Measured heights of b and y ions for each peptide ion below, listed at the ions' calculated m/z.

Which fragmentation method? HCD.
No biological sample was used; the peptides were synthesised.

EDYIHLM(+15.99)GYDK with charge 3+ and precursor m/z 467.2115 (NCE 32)
147.113	19	y1
241.616	1	y4^2
245.077	3	b2
262.140	17	y2
315.134	1	y5^2
371.676	2	y6^2
386.187	2	b6^2
425.203	4	y3
440.205	100	y7^2
482.225	22	y4
496.747	41	y8^2
578.279	11	y9^2
629.260	14	y5
635.792	7	y10^2
742.344	24	y6
879.403	12	y7
992.487	1	y8

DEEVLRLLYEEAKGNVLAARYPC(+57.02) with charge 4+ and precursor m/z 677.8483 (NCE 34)
179.048	28	y1
245.077	68	b2
276.101	42	y2
333.655	1	y5^2
369.174	8	y6^2
371.690	18	b6^2
374.119	29	b3
425.716	3	y7^2
428.232	4	b7^2
439.165	8	y3
473.188	6	b4
484.774	2	b8^2
566.306	1	b9^2
586.272	1	b5
595.266	10	y4
620.323	1	b16^3
624.830	6	y11^2
630.827	1	b10^2
660.348	6	y12^2
666.303	39	y5
708.374	3	y18^3
724.869	4	y13^2
737.340	100	y6
742.373	9	b6
746.068	7	y19^3
757.409	3	b20^3
779.091	9	y20^3
789.391	5	y14^2
811.764	1	b21^3
822.105	14	y21^3
823.425	6	b14^2
850.424	24	y7
855.457	11	b7
870.922	8	y15^2
880.447	18	b15^2
927.464	1	y16^2
929.981	7	b16^2
949.492	3	y8
968.541	13	b8
1063.535	2	y9
1120.557	7	y10
1131.604	3	b9

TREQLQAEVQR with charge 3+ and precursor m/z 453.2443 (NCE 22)
175.119	5	y1
201.627	1	y3^2
258.132	9	b4^2
258.156	1	b2
266.148	1	y4^2
301.666	7	y5^2
303.178	11	y2
314.674	20	b5^2
365.696	6	y6^2
378.704	26	b6^2
387.199	3	b3
402.246	26	y3
414.222	12	b7^2
422.238	2	y7^2
478.743	4	b8^2
515.257	52	b4
531.289	39	y4
602.326	100	y5
628.341	40	b5
730.384	23	y6
756.400	15	b6
827.437	5	b7
956.480	2	b8

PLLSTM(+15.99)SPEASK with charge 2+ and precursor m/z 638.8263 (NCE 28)
147.113	10	y1
211.144	100	b2
234.145	10	y2
305.182	8	y3
324.228	35	b3
411.260	10	b4
433.700	3	y8^2
477.216	2	y9^2
512.308	2	b5
531.277	13	y5
533.758	13	y10^2
590.300	6	y11^2
618.309	15	y6
659.343	4	b6
746.375	5	b7
765.345	12	y7
866.392	22	y8
953.424	58	y9
972.471	4	b9
1043.508	5	b10
1066.509	68	y10
1179.593	10	y11

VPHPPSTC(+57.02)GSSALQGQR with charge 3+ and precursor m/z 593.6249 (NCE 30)
175.119	28	y1
197.128	6	b2
244.632	4	y4^2
301.174	8	y5^2
334.187	12	b3
360.199	62	y3
488.258	100	y4
601.342	97	y5
672.379	52	y6
716.373	14	b7
723.344	20	y14^2
759.411	54	y7
846.443	23	y8
876.403	6	b8
903.464	31	y9
933.425	7	b9
1178.526	7	b12

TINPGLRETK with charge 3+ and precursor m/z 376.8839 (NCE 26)
147.113	5	y1
215.139	14	b2
248.160	13	y2
329.182	1	b3
352.208	6	y6^2
377.203	1	y3
400.735	100	y7^2
426.235	1	b4
457.756	73	y8^2
514.298	7	y9^2
533.304	3	y4
646.388	5	y5
703.410	16	y6
800.462	19	y7
914.505	1	y8

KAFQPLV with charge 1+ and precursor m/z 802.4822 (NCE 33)
118.086	2	y1
200.139	12	b2
231.170	33	y2
328.223	100	y3
347.208	15	b3
456.282	11	y4
475.266	44	b4
572.319	7	b5
603.350	1	y5
674.387	1	y6
685.403	14	b6

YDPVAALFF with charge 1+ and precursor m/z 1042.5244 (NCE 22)
279.098	1	b2
313.155	5	y2
376.150	2	b3
426.239	1	y3
475.219	5	b4
497.276	1	y4
546.256	16	b5
568.313	5	y5
617.293	60	b6
730.377	100	b7
764.434	15	y7
877.445	63	b8

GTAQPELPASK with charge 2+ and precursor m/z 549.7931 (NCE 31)
147.113	1	y1
159.076	10	b2
230.114	3	b3
234.145	4	y2
305.182	1	y3
358.172	7	b4
371.211	13	y7^2
402.235	41	y4
435.240	1	y8^2
455.225	1	b5
515.319	10	y5
584.267	1	b6
644.361	3	y6
697.352	1	b7
741.414	100	y7
794.404	1	b8
869.473	2	y8
940.510	3	y9

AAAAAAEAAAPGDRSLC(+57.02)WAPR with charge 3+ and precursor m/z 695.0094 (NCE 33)
143.081	32	b2
175.119	4	y1
214.119	56	b3
272.172	4	y2
285.156	39	b4
343.209	2	y3
356.193	20	b5
427.230	6	b6
523.272	19	y8^2
529.288	2	y4
556.273	7	b7
580.785	1	y9^2
609.296	3	y10^2
627.310	4	b8
657.822	33	y11^2
689.319	2	y5
693.341	27	y12^2
698.347	2	b9
728.859	45	y13^2
764.378	67	y14^2
802.403	2	y6
828.899	65	y15^2
864.418	100	y16^2
889.435	4	y7
899.936	73	y17^2
935.455	34	y18^2
970.973	18	y19^2
1006.492	2	y20^2
1045.536	1	y8

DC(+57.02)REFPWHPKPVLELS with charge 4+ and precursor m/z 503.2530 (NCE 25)
106.050	100	y1
110.071	7	Imm-H
219.134	17	y2
276.065	2	b2
281.108	3	b4^2
354.642	7	b5^2
403.169	4	b6^2
554.945	13	b13^3
561.209	11	b4
564.738	23	b8^2
597.959	92	b14^3
635.654	67	b15^3
651.864	11	y11^2
677.311	5	b10^2
708.277	7	b5
725.398	3	y12^2
775.372	6	b12^2
831.914	23	b13^2
896.435	57	b14^2
991.409	4	b7
1128.468	4	b8

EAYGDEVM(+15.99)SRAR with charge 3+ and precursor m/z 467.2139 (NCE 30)
175.119	3	y1
201.087	5	b2
246.156	1	y2
318.666	3	y5^2
368.200	10	y6^2
432.721	27	y7^2
489.289	1	y4
490.235	26	y8^2
518.746	100	y9^2
600.277	34	y10^2
635.796	4	y11^2

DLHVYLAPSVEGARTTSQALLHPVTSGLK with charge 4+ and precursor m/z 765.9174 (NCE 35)
147.113	23	y1
159.113	2	y3^2
229.118	7	b2
233.126	2	b4^2
260.197	5	y2
280.164	3	y8^3
317.218	5	y3
351.213	5	y7^2
366.177	100	b3
404.250	7	y4
419.743	12	y8^2
465.246	36	b4
505.298	12	y5
604.366	4	y6
628.309	17	b5
641.327	3	b12^2
701.419	70	y7
741.393	12	b6
750.413	16	y22^3
774.092	10	y23^3
812.430	12	b7
838.478	15	y8
866.141	3	y25^3
899.460	3	b17^2
919.018	4	y18^2
951.562	5	y9
963.489	3	b18^2
983.539	4	y19^2
996.515	4	b9
999.008	5	b19^2
1076.590	4	y21^2
1125.116	14	y22^2
1160.635	4	y23^2

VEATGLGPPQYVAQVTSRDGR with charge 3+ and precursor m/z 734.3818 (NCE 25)
229.118	30	b2
232.140	10	y2
300.155	12	b3
401.203	6	b4
458.225	3	b5
544.794	1	y10^2
571.309	9	b6
628.330	5	b7
738.881	4	y13^2
787.408	65	y14^2
815.918	100	y15^2
872.460	19	y16^2
900.971	47	y17^2
951.495	24	y18^2
987.014	39	y19^2
1051.535	3	y20^2